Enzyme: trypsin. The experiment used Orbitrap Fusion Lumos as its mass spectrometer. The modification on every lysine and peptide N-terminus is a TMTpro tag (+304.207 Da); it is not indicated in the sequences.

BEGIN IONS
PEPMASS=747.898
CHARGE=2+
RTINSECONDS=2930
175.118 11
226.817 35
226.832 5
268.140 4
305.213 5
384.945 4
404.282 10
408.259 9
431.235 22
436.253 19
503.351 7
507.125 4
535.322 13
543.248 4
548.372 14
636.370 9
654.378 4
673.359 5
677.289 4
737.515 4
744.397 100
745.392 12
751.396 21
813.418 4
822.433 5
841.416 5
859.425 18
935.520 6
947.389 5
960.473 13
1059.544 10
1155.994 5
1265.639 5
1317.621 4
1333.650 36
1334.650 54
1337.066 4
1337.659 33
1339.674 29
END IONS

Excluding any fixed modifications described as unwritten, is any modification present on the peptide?
Yes. Modification(s): deamidation on N4.

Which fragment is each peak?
{"175.118": "y1", "305.213": "whole tag", "408.259": "a1", "431.235": "y4", "436.253": "b1", "535.322": "b2", "543.248": "y5-NH3", "636.370": "b3", "673.359": "y6", "744.397": "y7", "751.396": "b4", "822.433": "b5", "841.416": "y8-H2O", "859.425": "y8", "935.520": "b6", "960.473": "y9", "1059.544": "y10"}

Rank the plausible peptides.
MVTN[Deamidated]AIEGAQR
Match confidence: 99%
Lower-ranked matches: -

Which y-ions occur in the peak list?
y1, y4, y6, y7, y8, y9 and y10.